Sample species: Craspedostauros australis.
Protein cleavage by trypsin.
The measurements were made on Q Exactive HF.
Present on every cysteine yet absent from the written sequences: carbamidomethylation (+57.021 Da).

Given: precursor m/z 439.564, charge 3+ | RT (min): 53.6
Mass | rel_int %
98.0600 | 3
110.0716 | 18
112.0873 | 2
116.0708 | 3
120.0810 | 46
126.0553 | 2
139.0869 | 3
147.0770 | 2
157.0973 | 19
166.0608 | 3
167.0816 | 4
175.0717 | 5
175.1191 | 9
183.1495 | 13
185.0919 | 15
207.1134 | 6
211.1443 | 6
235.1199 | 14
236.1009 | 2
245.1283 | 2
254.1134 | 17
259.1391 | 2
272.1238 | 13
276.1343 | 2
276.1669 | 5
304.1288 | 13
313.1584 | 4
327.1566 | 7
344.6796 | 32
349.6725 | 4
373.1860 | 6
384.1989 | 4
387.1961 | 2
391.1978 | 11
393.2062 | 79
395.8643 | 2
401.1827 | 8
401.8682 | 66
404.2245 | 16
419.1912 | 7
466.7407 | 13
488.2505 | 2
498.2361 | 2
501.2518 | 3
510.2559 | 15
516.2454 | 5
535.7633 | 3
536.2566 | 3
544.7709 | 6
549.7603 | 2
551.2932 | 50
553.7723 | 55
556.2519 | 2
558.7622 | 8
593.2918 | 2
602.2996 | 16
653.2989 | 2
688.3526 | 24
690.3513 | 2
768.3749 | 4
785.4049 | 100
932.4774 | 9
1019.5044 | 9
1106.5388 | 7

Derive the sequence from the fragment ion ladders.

Precursor (3+) at m/z 439.564: neutral mass 1315.670 Da.

Take water plus a proton (19.018) as the start and read the y series from the C-terminus:
y1 175.1191: +156.1013 = R
y2 276.1669: +101.0478 = T
y3 404.2245: +128.0576 = Q
y4 551.2932: +147.0687 = F
y5 688.3526: +137.0594 = H
y6 785.4049: +97.0523 = P
y7 932.4774: +147.0725 = F
y8 1019.5044: +87.0270 = S
y9 1106.5388: +87.0344 = S
From the end of the y ladder to the whole peptide (MH+): 210.14 = a gap (could be L/I + P, in either order)

Sequence with mass gaps: <210.14>SSFPHFQTR.

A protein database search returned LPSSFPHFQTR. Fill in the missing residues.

210.14 = LP (calculated 210.137)
Peptide mass: 1315.667 Da (calculated).

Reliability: near certain, 99%
What each peak is: y1 at 175.1191 | y2 at 276.1669 | y3 at 404.2245 | y4 at 551.2932 | y5 at 688.3526 | y5^2 at 344.6796 | y6 at 785.4049 | y6^2 at 393.2062 | y7 at 932.4774 | y7^2 at 466.7407 | y8 at 1019.5044 | y8^2 at 510.2559 | y9 at 1106.5388 | y9^2 at 553.7723 | y10^2 at 602.2996 | y10^3 at 401.8682 | b2 at 211.1443 | y2-NH3 at 259.1391 | y3-NH3 at 387.1961 | y6-NH3 at 768.3749 | y6-H2O^2 at 384.1989 | y8-H2O^2 at 501.2518 | y9-H2O^2 at 544.7709 | y10-H2O^2 at 593.2918 | a2 at 183.1495 | internal SS-CO at 147.0770 | internal PS-CO at 157.0973 | internal PS-H2O at 167.0816 | internal SS at 175.0717 | internal PS at 185.0919 | internal PH at 235.1199 | internal FP at 245.1283 | internal PSS-H2O at 254.1134 | internal PSS at 272.1238 | internal FQ at 276.1343 | internal PSSF at 419.1912 | internal PSSFP at 516.2454 | imm. H at 110.0716 | imm. R-NH3 at 112.0873 | imm. F at 120.0810